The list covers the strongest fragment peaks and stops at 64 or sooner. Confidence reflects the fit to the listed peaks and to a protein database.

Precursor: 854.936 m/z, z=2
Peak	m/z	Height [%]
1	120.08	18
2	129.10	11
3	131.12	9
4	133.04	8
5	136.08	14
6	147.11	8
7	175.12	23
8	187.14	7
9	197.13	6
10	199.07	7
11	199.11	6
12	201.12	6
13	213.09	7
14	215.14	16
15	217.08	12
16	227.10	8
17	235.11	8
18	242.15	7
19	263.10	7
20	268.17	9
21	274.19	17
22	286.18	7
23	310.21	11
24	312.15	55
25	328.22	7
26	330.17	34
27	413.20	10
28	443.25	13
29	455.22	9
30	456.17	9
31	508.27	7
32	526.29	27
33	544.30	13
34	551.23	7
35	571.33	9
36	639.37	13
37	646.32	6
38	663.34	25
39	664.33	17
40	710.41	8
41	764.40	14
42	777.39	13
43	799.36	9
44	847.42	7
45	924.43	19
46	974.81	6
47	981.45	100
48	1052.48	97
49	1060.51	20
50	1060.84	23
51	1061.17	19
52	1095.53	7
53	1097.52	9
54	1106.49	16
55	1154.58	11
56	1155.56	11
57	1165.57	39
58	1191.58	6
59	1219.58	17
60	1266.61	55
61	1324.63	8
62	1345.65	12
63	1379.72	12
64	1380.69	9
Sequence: DTLLTLAGC(cam)TPYEVR
Estimated confidence: near certain, 99%
PTMs: carbamidomethylation on C9
Formula: C74H121N19O25S
Taxon: Homo sapiens
Order not fixed by the main ion series: D1-T2, P11-E13
Explained peaks: 981.45 -> y8, 1052.48 -> y9, 1266.61 -> y11, 312.15 -> b3-H2O, 1165.57 -> y10, 330.17 -> b3, 526.29 -> b5-H2O, 663.34 -> y5, 175.12 -> y1, 924.43 -> y7, 274.19 -> y2, 215.14 -> int TL, 764.40 -> y6, 136.08 -> Y immonium, 639.37 -> b6-H2O, 544.30 -> b5, 443.25 -> b4, 217.08 -> b2, 310.21 -> int TLL-H2O, 268.17 -> int TLA-H2O, 133.04 -> C(cam) immonium, 710.41 -> b7-H2O, 242.15 -> int LAG, 286.18 -> int TLA, 199.07 -> b2-H2O, 187.14 -> int TL-CO, 328.22 -> int TLL, 199.11 -> int TP, 197.13 -> int TL-H2O, 646.32 -> y5-NH3

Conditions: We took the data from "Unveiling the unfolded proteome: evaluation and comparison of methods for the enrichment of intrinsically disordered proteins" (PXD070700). Taxonomy: Homo sapiens. Sample details: strain: MDA-MB-231; material: cells; health: breast adenocarcinoma; medium: DMEM with 10% fetal bovine serum. The sample was digested using trypsin. Precursors were fragmented using HCD; instrument: Orbitrap Exploris 240.